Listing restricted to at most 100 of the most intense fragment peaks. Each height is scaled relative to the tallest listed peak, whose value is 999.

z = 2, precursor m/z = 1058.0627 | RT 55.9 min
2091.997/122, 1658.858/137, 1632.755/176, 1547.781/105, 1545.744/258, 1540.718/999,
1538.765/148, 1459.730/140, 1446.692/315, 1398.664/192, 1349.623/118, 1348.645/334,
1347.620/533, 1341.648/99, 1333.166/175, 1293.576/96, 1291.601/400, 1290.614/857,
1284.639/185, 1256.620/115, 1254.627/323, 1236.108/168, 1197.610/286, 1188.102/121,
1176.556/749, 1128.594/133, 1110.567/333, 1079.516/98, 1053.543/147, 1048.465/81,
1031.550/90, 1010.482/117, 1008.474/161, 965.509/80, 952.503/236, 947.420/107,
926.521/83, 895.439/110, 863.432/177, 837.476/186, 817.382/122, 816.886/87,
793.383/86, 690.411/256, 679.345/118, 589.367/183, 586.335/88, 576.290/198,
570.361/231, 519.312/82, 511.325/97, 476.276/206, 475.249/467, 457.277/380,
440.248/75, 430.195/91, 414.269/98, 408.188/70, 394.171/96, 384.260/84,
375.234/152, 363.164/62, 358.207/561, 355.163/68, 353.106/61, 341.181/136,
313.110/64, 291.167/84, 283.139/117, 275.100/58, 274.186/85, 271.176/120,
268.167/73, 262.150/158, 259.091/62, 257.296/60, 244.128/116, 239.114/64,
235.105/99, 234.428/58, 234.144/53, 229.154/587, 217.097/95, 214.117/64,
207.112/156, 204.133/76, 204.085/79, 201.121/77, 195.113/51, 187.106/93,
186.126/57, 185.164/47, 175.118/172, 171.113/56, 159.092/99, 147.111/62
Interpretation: SVK(carb)VIVVGNPANTNC(cam)LTASK [fairly confident]
Mass error: -2.1 ppm; Matched intensity: 31%; Bonds covered: 15 of 19; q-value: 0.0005; Protein's organism: Homo sapiens; Measured neutral mass: 2114.111 Da; Order not fixed by the main ion series: S1-V2, N12-T13, L16-A18
Assignments: y1 = 147.111 | b2 = 187.106 | y2 = 234.144 | internal-NPA = 283.139 | b3-NH3 = 341.181 | b3 = 358.207 | internal-K(carb)VI = 384.260 | b4-NH3 = 440.248 | b4 = 457.277 | y5 = 519.312 | b5 = 570.361 | y6 = 679.345 | y7 = 793.383 | y9 = 1008.474 | y10 = 1079.516 | y11 = 1176.556 | y12 = 1290.614 | y13 = 1347.620 | y14 = 1446.692 | y15 = 1545.744 | y16 = 1658.858

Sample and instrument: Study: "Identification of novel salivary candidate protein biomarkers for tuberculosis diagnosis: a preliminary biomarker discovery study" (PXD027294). Sample species: Homo sapiens. Sample details: material: saliva. Digestion protease: trypsin. The spectra come from Q Exactive, and fragmentation was by HCD.